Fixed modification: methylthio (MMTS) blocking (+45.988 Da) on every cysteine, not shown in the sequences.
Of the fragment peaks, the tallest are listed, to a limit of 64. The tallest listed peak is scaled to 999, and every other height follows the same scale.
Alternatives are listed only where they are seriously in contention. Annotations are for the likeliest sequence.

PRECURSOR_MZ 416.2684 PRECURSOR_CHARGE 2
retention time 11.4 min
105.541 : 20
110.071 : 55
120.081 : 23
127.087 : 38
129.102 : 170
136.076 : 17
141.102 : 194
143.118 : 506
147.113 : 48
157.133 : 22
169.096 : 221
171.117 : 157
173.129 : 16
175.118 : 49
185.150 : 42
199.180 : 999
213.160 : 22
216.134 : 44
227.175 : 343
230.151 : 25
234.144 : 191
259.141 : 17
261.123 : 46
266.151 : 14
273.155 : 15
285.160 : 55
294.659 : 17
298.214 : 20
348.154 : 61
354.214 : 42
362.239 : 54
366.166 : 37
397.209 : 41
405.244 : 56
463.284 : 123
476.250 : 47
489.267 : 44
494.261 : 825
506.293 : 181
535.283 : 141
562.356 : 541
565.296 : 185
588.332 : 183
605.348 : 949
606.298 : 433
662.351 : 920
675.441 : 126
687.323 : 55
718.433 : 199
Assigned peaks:
129.102 → y1-H2O
147.113 → y1
199.180 → a2
216.134 → y2-H2O
227.175 → b2
234.144 → y2
405.244 → y3
489.267 → y4-NH3
506.293 → y4
588.332 → y5-NH3
Possible identities:
1. IIVTK(carb)SK [probable]
Mods: carbamylation on K5; Chemical formula: C37H70N10O11; Monoisotopic mass: 830.5226 Da; Precursor error: -0.4 ppm; Share of listed intensity explained: 26%; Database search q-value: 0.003; Neutral mass: 830.522 Da

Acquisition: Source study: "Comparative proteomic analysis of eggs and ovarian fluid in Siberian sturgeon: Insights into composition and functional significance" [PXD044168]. The biological source of the sample is Acipenser baerii. Protein cleavage by trypsin. Acquisition instrument: Orbitrap Exploris 480.